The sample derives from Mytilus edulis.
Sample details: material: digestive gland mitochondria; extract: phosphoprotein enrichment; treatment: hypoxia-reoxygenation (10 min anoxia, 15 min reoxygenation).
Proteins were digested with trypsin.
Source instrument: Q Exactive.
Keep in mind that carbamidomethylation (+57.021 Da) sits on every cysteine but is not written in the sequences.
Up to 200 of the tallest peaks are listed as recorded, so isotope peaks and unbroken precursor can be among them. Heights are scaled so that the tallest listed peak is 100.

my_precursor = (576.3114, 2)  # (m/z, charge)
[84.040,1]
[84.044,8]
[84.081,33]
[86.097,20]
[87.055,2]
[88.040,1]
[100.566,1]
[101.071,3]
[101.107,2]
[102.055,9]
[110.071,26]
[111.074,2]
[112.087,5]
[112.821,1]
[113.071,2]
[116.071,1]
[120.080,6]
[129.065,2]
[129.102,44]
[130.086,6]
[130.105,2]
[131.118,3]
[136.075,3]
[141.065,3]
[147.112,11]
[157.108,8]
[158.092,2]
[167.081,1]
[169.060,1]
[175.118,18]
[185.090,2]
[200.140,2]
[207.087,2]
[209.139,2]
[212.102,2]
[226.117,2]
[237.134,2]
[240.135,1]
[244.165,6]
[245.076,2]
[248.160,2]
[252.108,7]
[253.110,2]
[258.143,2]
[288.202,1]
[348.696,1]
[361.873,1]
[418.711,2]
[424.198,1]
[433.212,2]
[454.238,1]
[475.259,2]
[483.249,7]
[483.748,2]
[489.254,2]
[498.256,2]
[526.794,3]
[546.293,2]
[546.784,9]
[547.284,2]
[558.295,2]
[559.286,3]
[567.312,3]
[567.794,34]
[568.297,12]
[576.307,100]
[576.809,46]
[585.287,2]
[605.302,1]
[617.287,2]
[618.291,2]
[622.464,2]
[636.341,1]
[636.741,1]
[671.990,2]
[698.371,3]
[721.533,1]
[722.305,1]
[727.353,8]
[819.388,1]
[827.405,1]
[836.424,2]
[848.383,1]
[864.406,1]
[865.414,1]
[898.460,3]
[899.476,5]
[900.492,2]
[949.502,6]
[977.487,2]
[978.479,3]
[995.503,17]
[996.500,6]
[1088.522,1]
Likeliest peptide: RPAEICHLR
Posterior probability: 99%
Modifications: only the fixed ones; Monoisotopic mass: 1150.6029 Da; Intensity explained: 61%; Cleavages seen: 8 of 8; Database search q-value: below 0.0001
Fragment ions:
- y1, 175.118
- y2, 288.202
- y4, 585.287
- y5, 698.371
- y6, 827.405
- y7, 898.460
- y8, 995.503
- y8 2+, 498.256
- b4, 454.238
- b5, 567.312
- b6, 727.353
- b7, 864.406
- b8, 977.487
- b8 2+, 489.254
- y1-H2O, 157.108
- y1-NH3, 158.092
- y8-NH3, 978.479
- b2-NH3, 237.134
- b7-NH3 2+, 424.198
- a8, 949.502
- precursor-NH3 2+, 567.794
- precursor 2+, 576.307
- immonium E-H2O, 84.044
- immonium L/I, 86.097
- immonium E, 102.055
- immonium H, 110.071
- immonium R-NH3, 112.087
- immonium H isotope, 111.074
- precursor-NH3 2+ isotope, 568.297
- precursor 2+ isotope, 576.809
- b7 isotope, 865.414
- y8 isotope, 996.500